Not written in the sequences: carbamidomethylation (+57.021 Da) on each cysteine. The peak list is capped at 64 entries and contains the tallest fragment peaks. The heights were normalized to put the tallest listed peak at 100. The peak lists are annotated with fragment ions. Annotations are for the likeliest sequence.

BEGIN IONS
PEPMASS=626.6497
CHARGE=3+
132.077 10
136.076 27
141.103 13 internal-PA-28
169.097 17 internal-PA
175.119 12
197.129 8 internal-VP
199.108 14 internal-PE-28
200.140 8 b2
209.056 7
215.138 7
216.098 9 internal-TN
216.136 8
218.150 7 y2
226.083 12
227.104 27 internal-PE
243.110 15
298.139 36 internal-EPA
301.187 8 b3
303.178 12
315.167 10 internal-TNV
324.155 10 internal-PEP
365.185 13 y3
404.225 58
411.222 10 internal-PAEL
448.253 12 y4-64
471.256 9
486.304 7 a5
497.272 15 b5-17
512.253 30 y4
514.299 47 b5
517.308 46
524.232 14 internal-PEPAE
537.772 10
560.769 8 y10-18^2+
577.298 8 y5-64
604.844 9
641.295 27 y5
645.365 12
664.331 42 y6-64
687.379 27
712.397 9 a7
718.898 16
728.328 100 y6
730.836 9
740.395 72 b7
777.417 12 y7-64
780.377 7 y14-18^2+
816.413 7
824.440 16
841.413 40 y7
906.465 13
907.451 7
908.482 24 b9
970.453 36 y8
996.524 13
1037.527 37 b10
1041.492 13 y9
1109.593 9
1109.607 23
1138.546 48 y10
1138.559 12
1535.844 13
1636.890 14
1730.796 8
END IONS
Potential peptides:
- AKTNVPEPAELSEFM[+15.9949]AK, firm, 99%
Backbone bonds with an ion: 12 of 16; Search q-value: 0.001

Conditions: This sample is of Arabidopsis thaliana origin. Proteins were proteolysed with trypsin. The instrument used was Q Exactive HF. The software merged each recognised isotope cluster into one peak at charge 1.